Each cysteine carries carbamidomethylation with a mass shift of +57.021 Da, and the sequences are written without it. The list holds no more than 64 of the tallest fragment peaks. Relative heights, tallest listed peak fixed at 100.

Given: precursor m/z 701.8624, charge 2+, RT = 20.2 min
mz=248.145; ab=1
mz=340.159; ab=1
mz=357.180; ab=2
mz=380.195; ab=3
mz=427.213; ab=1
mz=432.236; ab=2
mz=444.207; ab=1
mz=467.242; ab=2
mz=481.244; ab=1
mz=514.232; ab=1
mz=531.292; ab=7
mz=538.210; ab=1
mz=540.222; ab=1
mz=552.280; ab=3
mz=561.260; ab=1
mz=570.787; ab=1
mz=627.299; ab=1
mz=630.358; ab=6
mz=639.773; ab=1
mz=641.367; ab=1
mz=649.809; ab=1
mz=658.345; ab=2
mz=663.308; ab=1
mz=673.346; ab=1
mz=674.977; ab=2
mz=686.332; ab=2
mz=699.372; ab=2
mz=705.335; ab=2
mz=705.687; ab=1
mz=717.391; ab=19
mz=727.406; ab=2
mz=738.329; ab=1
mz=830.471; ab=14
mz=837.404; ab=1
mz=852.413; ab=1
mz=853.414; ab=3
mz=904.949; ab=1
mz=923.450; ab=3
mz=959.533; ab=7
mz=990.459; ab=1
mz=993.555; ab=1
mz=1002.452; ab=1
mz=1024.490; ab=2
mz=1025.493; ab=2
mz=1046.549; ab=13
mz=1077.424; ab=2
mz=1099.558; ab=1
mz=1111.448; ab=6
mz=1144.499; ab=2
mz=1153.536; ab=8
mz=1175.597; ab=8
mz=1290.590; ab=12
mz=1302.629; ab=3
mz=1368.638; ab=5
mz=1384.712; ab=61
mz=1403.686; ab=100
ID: QVESELSVVQER
Confidence: almost certain, 99%
Monoisotopic mass: 1401.7100 Da | Matched intensity: 25% | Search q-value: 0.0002
Annotation: 357.180 = b3; 444.207 = b4; 531.292 = y4; 630.358 = y5; 658.345 = a6; 686.332 = b6; 699.372 = y6-H2O; 717.391 = y6; 830.471 = y7; 959.533 = y8; 1046.549 = y9; 1099.558 = b10; 1175.597 = y10

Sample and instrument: Sample source (organism): Phytophthora nicotianae. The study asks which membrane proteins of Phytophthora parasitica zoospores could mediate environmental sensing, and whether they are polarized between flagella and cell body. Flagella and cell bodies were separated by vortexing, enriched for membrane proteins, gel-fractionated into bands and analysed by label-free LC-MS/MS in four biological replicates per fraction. The sample: material: zoospore flagella membrane fraction; time: zoospore stage; medium: V8 liquid medium, then 2% water agar for 7 days, zoospores released in water; extract: membrane-enriched (Mem-PER), SDS-PAGE gel band in-gel tryptic digest. Enzyme: trypsin. The peptides were measured on timsTOF Pro.